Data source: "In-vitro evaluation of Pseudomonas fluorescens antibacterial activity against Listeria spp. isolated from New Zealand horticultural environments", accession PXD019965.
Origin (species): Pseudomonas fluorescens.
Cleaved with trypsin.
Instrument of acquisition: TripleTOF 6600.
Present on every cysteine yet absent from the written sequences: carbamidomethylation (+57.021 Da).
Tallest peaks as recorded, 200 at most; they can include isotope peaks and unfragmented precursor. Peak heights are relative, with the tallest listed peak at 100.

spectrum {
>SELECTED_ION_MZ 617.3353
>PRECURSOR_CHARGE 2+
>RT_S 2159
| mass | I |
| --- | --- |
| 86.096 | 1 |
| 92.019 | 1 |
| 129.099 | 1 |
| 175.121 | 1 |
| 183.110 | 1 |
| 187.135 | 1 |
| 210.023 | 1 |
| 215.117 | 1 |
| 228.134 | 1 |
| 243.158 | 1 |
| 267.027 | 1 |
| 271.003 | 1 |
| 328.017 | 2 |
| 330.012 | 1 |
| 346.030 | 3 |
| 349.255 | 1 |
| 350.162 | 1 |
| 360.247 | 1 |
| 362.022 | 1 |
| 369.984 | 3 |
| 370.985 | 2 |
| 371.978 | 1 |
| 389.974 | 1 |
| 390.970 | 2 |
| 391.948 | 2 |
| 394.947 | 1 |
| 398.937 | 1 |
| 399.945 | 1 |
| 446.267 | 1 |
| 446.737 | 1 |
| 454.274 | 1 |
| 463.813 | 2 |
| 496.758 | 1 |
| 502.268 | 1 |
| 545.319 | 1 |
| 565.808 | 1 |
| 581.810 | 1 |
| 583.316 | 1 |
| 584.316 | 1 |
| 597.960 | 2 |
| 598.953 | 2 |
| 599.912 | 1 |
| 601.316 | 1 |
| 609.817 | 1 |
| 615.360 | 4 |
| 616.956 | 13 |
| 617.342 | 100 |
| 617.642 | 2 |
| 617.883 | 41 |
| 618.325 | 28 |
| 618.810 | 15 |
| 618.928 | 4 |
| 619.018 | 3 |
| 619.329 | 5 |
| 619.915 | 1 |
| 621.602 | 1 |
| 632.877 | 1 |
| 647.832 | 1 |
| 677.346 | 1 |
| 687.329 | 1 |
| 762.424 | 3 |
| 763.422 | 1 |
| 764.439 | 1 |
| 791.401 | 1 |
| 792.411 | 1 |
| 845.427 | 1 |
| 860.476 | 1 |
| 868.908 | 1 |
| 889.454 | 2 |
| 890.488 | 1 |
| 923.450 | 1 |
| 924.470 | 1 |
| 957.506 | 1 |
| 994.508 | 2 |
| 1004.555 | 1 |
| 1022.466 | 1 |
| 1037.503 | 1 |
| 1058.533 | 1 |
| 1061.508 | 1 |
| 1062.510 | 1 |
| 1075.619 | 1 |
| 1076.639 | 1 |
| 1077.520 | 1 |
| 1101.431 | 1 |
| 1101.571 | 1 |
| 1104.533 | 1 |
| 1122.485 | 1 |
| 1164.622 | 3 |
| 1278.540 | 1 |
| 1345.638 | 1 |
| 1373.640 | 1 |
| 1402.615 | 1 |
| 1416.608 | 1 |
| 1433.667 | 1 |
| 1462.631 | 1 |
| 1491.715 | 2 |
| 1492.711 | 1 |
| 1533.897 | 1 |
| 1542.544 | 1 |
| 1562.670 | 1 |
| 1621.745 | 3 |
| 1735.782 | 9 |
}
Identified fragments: 175.121 = y1 +R, 502.268 = y4 +QAQ, 615.360 = y5 +I, 762.424 = y6 +F, 1004.555 = y8 +NK, 1075.619 = y9 +A, 581.810 = y10++ +S, 860.476 = b8, 601.316 = b6-H2O, 617.342 = parent++, 86.096 = Imm-L/I, 763.422 = y6 iso1
Putative peptide: ASANKFIQAQR (confidence 99%)
Chemical formula: C53H88N18O16
Precursor error: -5.3 ppm
Explained intensity: 37%
Backbone bonds with an ion: 8 of 10
Source protein: RNA polymerase-associated protein RapA (rapA, Q3KGV8)
Taxon: Pseudomonas fluorescens
Precursor neutral mass: 1232.656 Da
Order not shown by the fragments: N4-K5, A9-Q10